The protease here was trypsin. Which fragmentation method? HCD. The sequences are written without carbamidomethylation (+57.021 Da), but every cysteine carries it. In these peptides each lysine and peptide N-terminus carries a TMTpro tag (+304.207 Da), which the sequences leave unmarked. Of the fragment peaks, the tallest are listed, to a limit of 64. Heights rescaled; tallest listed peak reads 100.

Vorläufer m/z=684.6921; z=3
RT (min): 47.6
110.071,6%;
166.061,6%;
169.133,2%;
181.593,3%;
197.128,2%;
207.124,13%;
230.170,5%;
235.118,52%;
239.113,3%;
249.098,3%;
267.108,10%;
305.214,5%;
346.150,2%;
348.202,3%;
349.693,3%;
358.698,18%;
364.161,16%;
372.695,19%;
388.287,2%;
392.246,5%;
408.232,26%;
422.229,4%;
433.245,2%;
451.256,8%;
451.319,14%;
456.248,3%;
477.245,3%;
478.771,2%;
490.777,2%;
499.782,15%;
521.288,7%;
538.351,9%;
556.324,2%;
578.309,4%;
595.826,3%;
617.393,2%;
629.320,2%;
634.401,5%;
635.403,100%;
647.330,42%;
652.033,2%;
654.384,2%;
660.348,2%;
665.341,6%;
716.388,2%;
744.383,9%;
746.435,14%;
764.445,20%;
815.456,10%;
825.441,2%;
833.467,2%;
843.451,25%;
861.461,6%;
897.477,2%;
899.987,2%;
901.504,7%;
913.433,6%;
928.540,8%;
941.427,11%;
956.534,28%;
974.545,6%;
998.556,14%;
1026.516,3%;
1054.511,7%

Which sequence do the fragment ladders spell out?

The precursor, m/z 684.6921 with charge state 3+, has neutral mass 2051.054 Da.

y series, read from the C-terminus, starting from water plus a proton (19.018):
y1 451.319: +432.301 = K(+304.21)
y2 538.351: +87.032 = S
y3 635.403: +97.052 = P
y4 764.445: +129.042 = E
y5 901.504: +137.059 = H
y6 998.556: +97.052 = P
Remaining mass between the last y ion and MH+: 1053.51 = a stretch that the mass alone does not identify

Stepping through the b ions from the N-terminus, beginning from a proton (1.007):
b1 392.246: +391.239 = S with the terminal +304.21
b2 521.288: +129.042 = E
b3 578.309: +57.021 = G
b? 941.427: +363.118 = a stretch that the mass alone does not identify
b? 1054.511: +113.084 = L/I

What the steps support is SEG<gap 363.118>LPHEPSK; they leave the rest open. I and L are not distinguished.

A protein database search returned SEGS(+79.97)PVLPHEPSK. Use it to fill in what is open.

363.118 Da is S(+79.97)PV, whose residues add up to 363.120.
Total: 2051.059 Da calculated, 2051.054 Da from the precursor.

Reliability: very high, 99%
Ions assigned: [(451.319, "y1"), (538.351, "y2"), (635.403, "y3"), (764.445, "y4"), (901.504, "y5"), (451.256, "y5 2+"), (998.556, "y6"), (499.782, "y6 2+"), (556.324, "y7 2+"), (654.384, "y9 2+"), (392.246, "b1"), (521.288, "b2"), (578.309, "b3"), (941.427, "b6"), (1054.511, "b7"), (617.393, "y3-H2O"), (746.435, "y4-H2O"), (490.777, "y6-H2O 2+"), (647.330, "b4-H3PO4"), (744.383, "b5-H3PO4"), (843.451, "b6-H3PO4"), (956.534, "b7-H3PO4"), (595.826, "b9-H3PO4 2+"), (660.348, "b10-H3PO4 2+"), (913.433, "a6"), (1026.516, "a7"), (652.033, "parent-H3PO4 3+"), (169.133, "PV-CO internal"), (197.128, "PV internal"), (207.124, "PH-CO internal"), (235.118, "PH internal"), (239.113, "HE-CO internal"), (249.098, "HE-H2O internal"), (267.108, "HE internal"), (346.150, "PHE-H2O internal"), (348.202, "LPH internal"), (364.161, "PHE internal"), (477.245, "LPHE internal"), (110.071, "imm H"), (305.214, "whole tag")]